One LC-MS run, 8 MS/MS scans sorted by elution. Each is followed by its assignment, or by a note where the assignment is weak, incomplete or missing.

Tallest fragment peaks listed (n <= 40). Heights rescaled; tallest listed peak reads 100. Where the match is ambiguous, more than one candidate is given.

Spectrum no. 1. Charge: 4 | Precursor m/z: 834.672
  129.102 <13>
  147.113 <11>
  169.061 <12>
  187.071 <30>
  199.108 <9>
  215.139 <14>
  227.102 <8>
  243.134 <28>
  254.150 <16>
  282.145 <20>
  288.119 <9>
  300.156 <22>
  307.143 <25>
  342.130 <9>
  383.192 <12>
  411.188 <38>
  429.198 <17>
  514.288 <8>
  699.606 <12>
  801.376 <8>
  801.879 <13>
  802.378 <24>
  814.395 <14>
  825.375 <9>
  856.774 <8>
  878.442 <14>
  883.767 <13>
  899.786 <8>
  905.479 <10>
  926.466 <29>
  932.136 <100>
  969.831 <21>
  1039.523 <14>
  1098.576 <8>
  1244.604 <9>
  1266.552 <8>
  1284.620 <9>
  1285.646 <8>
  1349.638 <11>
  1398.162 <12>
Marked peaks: 147.11 = y1, 307.14 = y2, 1039.52 = y8, 905.48 = y14^2, 856.77 = y20^3, 899.79 = y21^3, 932.14 = y22^3, 969.83 = y23^3, 187.07 = b2, 300.16 = b3, 429.20 = b4, 129.10 = y1-H2O, 169.06 = b2-H2O, 282.15 = b3-H2O, 411.19 = b4-H2O, 199.11 = int. PE-CO, 215.14 = int. LE-CO, 227.10 = int. PE, 243.13 = int. LE, 342.13 = int. PED
Candidate peptides:
  EGLELPEDEEEKKKQEEKKTKFENLC[+57.0215]K (prob. 90%)
PTMs: carbamidomethylation on C26

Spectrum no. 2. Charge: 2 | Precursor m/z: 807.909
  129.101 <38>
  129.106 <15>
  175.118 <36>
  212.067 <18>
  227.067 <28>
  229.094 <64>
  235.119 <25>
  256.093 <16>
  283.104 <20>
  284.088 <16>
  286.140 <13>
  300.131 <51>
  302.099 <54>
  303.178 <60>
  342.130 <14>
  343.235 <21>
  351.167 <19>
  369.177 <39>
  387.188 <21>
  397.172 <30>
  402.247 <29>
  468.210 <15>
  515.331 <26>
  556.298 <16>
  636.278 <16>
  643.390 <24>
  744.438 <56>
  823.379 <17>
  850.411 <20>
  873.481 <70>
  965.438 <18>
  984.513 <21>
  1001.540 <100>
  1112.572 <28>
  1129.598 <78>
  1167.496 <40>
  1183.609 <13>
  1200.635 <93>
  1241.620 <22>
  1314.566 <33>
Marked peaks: 175.12 = y1, 402.25 = y3, 515.33 = y4, 643.39 = y5, 744.44 = y6, 873.48 = y7, 1001.54 = y8, 1129.60 = y9, 1200.64 = y10, 302.10 = b3, 984.51 = y8-NH3, 1112.57 = y9-NH3, 556.30 = y9-H2O^2, 1183.61 = y10-NH3, 227.07 = b2-H2O, 284.09 = b3-H2O, 397.17 = b4-H2O, 468.21 = b5-H2O, 286.14 = int. DGL
Candidate peptides:
  EDGLAQQQ[+0.9840]TQLNLR (prob. 99%)
PTMs: deamidation on Q8

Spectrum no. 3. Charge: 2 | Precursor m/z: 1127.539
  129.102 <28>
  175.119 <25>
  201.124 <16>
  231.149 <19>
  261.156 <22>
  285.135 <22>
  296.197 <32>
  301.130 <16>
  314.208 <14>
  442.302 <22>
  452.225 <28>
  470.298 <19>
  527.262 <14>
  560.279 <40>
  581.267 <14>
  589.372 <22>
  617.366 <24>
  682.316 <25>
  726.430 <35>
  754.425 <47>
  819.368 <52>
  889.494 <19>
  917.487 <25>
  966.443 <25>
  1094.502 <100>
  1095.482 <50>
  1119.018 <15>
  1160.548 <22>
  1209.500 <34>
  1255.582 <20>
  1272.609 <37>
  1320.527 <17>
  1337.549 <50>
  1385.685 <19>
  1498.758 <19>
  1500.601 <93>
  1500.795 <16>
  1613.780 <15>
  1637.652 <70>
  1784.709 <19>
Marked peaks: 175.12 = y1, 452.23 = y3, 581.27 = y4, 682.32 = y5, 819.37 = y6, 966.44 = y7, 1094.50 = y9, 470.30 = b4, 617.37 = b5, 754.43 = b6, 917.49 = b7, 442.30 = a4, 589.37 = a5, 726.43 = a6, 889.49 = a7, 1119.02 = p-NH3^2, 527.26 = int. ELFH
Candidate peptides:
  KVELFHYQDGAFHTEYNR (prob. 99%)
PTMs: none

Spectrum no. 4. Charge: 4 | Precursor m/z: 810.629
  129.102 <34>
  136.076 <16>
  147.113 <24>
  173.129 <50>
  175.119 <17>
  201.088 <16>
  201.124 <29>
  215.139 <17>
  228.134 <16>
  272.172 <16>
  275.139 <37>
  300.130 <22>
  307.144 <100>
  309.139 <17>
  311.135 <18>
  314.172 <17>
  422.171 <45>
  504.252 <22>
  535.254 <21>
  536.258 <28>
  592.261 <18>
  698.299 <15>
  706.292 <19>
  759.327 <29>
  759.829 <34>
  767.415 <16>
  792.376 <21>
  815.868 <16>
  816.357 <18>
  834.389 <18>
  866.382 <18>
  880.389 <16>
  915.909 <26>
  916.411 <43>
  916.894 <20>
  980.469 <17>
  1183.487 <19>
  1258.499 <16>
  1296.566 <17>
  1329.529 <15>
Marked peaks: 175.12 = y1, 706.29 = y5, 834.39 = y6, 759.33 = y12^2, 815.87 = y13^2, 880.39 = y14^2, 915.91 = y15^2, 201.12 = b2, 173.13 = a2, 314.17 = int. AEL, 136.08 = Imm-Y, 759.83 = y12^2 isotope, 916.41 = y15^2 isotope
Candidate peptides:
  SIVQGC[+57.0215]HNSAELIAEISTAC[+57.0215]TYKNQEC[+57.0215]R (prob. 90%)
PTMs: carbamidomethylation on C6, carbamidomethylation on C20 and carbamidomethylation on C27

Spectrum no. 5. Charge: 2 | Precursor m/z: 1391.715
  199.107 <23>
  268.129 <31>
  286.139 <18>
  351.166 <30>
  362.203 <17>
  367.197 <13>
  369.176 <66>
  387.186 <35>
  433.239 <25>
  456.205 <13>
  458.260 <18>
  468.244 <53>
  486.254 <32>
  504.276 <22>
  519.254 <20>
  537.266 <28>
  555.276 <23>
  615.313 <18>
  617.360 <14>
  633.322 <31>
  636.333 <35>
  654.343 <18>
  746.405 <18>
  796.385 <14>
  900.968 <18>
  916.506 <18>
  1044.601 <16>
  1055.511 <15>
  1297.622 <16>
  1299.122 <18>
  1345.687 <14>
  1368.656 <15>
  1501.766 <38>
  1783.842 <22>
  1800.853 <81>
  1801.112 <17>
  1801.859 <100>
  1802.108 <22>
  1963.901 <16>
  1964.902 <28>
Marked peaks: 362.20 = y3, 433.24 = y4, 504.28 = y5, 617.36 = y6, 746.41 = y7, 916.51 = y9, 1044.60 = y10, 900.97 = y18^2, 367.20 = b4-H2O, 555.28 = b6-H2O, 654.34 = b7-H2O
Candidate peptides:
  SVPTSTVFYPSDGVATEKAVELAANTK (prob. 90%)
PTMs: none

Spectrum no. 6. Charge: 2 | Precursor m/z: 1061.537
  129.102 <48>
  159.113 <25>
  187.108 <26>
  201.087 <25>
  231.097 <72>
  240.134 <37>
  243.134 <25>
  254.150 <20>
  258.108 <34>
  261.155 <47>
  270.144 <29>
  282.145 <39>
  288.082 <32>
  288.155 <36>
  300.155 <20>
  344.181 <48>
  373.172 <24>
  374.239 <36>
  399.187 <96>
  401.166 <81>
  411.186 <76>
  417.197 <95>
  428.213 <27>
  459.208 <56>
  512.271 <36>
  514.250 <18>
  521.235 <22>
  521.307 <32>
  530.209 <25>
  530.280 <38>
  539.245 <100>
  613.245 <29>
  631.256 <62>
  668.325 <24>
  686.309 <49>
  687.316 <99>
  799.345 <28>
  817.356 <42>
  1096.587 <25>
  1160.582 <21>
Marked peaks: 201.09 = b2, 300.16 = b3, 129.10 = y1-H2O, 282.15 = b3-H2O, 411.19 = b4-H2O, 668.33 = b6-H2O
Candidate peptides:
  EAVEKEFEPLLNWM[+15.9949]KDK (prob. 60%)

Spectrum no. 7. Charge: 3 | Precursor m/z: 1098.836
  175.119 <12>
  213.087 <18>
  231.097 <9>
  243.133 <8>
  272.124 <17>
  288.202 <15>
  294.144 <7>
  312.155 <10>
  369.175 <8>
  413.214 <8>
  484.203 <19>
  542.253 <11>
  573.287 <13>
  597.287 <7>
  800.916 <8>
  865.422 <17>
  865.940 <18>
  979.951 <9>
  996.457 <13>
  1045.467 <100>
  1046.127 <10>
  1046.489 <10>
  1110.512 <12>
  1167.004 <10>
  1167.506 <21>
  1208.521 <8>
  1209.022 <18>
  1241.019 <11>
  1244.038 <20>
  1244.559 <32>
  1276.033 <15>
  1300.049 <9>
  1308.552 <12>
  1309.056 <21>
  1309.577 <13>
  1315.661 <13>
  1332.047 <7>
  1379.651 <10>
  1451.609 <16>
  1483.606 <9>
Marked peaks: 175.12 = y1, 288.20 = y2, 800.92 = y13^2, 231.10 = b2, 213.09 = b2-H2O, 312.16 = b3-H2O, 369.18 = b4-H2O, 484.20 = b5-H2O, 597.29 = b6-H2O, 1309.58 = b23-H2O^2
Candidate peptides:
  ETVGDLEAM[+15.9949]NEMNDELQENARETELELR (prob. 35%)
  ETVGDLEAMNEM[+15.9949]NDELQENARETELELR (prob. 25%)
The peaks do not settle the modification site.

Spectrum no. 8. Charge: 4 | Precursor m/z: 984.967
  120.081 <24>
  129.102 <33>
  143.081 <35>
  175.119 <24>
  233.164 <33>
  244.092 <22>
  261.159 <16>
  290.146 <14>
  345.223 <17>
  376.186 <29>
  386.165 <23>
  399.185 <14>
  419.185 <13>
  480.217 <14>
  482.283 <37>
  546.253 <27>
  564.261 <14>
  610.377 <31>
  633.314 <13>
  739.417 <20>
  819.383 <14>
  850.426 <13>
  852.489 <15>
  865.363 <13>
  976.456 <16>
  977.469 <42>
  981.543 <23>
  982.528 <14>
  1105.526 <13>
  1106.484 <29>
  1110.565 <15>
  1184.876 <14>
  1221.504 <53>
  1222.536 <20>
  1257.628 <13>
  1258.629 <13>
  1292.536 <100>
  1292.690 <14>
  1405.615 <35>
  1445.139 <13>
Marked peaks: 175.12 = y1, 345.22 = y3, 482.28 = y4, 610.38 = y5, 739.42 = y6, 852.49 = y7, 981.54 = y8, 850.43 = y14^2, 143.08 = b2, 386.17 = b5, 865.36 = b10, 1405.62 = b27-NH3^2, 244.09 = int. AGD, 480.22 = int. HDVQ, 120.08 = Imm-F
Candidate peptides:
  AAAGDLGGDHLAFSC[+57.0215]DVAKEHDVQNTFEELEKHLGR (prob. 90%)
PTMs: carbamidomethylation on C15

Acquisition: Material from Homo sapiens was analysed. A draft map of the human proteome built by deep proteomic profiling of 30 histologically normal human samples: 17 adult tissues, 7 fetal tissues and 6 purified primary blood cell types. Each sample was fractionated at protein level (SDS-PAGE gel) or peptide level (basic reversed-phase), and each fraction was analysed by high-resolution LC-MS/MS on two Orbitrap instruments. Recorded for this sample: clinical group: histologically normal; time: fetal; material: liver; extract: basic reversed-phase peptide fractionation; method: basic reversed-phase fractionation, LTQ Orbitrap Elite; fraction: 16. Proteolysis was carried out with trypsin. Note that fragmentation was by HCD.